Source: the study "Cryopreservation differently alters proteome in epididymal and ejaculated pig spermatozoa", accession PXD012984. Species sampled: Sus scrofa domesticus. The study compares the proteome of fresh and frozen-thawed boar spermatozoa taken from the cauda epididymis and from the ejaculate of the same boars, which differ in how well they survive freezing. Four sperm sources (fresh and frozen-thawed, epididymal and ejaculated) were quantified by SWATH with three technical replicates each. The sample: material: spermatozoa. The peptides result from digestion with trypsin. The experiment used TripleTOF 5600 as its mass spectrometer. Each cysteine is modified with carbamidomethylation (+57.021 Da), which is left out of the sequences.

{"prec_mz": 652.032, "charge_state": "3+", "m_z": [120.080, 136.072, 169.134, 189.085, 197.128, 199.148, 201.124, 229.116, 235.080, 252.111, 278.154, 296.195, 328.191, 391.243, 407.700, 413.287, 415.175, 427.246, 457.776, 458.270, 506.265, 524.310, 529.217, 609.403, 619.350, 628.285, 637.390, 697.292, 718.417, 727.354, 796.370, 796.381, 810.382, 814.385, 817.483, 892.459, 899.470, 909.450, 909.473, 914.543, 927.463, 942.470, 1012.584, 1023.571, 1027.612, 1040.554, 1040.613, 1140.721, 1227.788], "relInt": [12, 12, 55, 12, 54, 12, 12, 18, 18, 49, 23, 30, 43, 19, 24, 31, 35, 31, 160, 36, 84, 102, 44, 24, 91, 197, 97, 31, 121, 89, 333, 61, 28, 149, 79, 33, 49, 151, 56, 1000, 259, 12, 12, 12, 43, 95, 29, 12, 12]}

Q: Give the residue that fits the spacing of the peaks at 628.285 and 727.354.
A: For a gap of 99.069, the match is valine (V), with residue mass 99.068.

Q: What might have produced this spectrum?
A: NHYGGVVSLIPVVLDLMK
Probability correct: 0.99

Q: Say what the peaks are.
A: {"914.543": "y8", "796.370": "b8-H2O", "927.463": "b9", "628.285": "b6", "457.776": "y8^2", "909.450": "b9-H2O", "814.385": "b8", "718.417": "y6", "524.310": "int PVVLD", "637.390": "int PVVLDL", "1040.554": "b10", "619.350": "y5", "727.354": "b7", "506.265": "y4", "817.483": "y7", "169.134": "int PV-CO", "197.128": "int PV", "899.470": "a9", "252.111": "b2", "529.217": "b5", "1027.612": "y9", "415.175": "b3", "407.700": "b8^2", "278.154": "y2", "391.243": "y3", "235.080": "b2-NH3", "201.124": "int SL", "1140.721": "y10"}

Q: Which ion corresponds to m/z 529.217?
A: The peak at m/z 529.217 is assigned to b5, which represents the first 5 residues (NHYGG), charge 1+.